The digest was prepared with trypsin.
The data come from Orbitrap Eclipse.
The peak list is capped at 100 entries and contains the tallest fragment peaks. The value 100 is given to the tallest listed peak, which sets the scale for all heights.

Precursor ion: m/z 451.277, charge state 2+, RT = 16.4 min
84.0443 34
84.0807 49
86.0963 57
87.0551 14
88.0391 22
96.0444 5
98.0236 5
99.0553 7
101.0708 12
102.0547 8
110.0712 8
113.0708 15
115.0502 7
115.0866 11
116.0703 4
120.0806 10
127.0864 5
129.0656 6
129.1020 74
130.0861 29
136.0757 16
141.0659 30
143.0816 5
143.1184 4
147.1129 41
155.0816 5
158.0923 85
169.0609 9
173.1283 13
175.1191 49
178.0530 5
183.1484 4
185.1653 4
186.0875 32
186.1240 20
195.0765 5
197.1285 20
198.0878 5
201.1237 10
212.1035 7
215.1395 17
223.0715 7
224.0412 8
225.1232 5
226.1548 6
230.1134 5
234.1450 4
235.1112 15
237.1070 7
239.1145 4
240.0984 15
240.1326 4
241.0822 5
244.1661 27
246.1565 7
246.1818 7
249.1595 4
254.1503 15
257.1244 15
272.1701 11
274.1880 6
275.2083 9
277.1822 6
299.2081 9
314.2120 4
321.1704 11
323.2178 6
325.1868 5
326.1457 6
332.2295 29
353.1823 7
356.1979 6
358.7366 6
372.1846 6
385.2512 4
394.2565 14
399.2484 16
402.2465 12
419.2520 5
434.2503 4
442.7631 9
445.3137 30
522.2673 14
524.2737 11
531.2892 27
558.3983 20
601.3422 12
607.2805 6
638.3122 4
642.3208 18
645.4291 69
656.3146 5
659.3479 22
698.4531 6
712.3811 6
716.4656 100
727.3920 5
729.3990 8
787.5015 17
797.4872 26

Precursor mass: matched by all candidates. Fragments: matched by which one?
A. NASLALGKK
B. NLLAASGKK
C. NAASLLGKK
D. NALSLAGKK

(C)

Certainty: almost certain
Fragment annotation:
84.0807	immonium K-17
86.0963	immonium L/I
87.0551	a1
115.0866	int(AA-28)
129.1020	y1-18
130.0861	y1-17
143.0816	int(AA)
147.1129	y1
158.0923	a2
169.0609	b2-17
173.1283	int(SL-28)
186.0875	b2
186.1240	int(GK)
201.1237	int(SL)
212.1035	int(AAS-18)
230.1134	int(AAS)
239.1145	b3-18
240.0984	b3-17
257.1244	b3
275.2083	y2
299.2081	int(LGK)
314.2120	y6-18^2
323.2178	y6^2
326.1457	b4-18
332.2295	y3
358.7366	y7^2
385.2512	y8-18^2
394.2565	y8^2
442.7631	precursor-17^2
445.3137	y4
558.3983	y5
645.4291	y6
698.4531	y7-18
716.4656	y7
787.5015	y8